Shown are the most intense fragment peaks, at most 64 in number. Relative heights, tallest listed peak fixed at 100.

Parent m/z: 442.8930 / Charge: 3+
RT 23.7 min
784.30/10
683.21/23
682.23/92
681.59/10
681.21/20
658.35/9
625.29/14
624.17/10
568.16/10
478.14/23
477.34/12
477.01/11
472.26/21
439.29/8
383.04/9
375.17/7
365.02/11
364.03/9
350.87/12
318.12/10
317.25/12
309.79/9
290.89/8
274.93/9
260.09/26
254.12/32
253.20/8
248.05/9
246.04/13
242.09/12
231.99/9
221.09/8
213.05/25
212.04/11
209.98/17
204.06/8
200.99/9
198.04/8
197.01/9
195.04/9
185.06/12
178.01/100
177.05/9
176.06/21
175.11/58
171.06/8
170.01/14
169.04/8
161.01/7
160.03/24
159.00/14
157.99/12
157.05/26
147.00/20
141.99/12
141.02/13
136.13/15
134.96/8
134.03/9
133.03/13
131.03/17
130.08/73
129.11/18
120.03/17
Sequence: RPQGETN[Deamidated]APDLK
Conf.: 98%
Other candidates: -
Modified residues: deamidation on N7
Chemical formula: C55H91N17O21
Bonds covered: 9 of 11
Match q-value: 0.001
Order not fixed by the main ion series: R1-P2, Q3-G4
Fragment assignments: a_1 or y_1-H2O 129.11 | y_1-NH3 130.08 | y_1 147.00 | y_2-H2O 242.09 | b_2 254.12 | y_2 260.09 | y_3 375.17 | b_4 439.29 | y_4 472.26 | b_9(2+) 477.01 | b_5 568.16 | y_6 658.35 | b_7 784.30

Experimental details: Digestion: trypsin. Note that fragmentation was by HCD. Fragment masses are of low resolution, good to about 0.5 m/z.